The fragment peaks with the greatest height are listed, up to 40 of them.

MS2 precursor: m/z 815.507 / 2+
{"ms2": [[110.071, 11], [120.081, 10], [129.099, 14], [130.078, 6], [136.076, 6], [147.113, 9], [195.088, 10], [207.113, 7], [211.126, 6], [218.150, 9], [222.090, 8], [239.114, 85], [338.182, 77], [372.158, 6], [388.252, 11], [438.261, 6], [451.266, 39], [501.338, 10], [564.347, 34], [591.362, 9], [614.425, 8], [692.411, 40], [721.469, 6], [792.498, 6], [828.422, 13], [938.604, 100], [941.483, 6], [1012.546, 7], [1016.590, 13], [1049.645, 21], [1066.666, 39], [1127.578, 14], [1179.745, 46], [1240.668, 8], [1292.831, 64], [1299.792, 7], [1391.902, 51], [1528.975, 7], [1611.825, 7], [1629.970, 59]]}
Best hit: THVLLQPQVILGIAK [almost certain]
Cleavages seen: 10 of 14 | From protein: Serum albumin 2-like (alb2, A0AAD8GI69) | Neutral mass: 1628.999 Da | Order not shown by the fragments: T1-H2, P7-V9, G12-I13
Interpreted peaks: y9 = 938.60, b2 = 239.11, b3 = 338.18, y12 = 1292.83, y13 = 1391.90, y11 = 1179.75, b6 = 692.41, y10 = 1066.67, b4 = 451.27, b5 = 564.35, y10-NH3 = 1049.65, b9 = 1016.59, imm H = 110.07, y4 = 388.25, y5 = 501.34, y1 = 147.11, y2 = 218.15, y6 = 614.43

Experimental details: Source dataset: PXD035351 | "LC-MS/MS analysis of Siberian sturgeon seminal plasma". Sample from Acipenser baerii. Conditions of this sample: material: seminal plasma; treatment: LH-RH injection. Digestion was done with trypsin. The spectra were recorded on Orbitrap Exploris 480.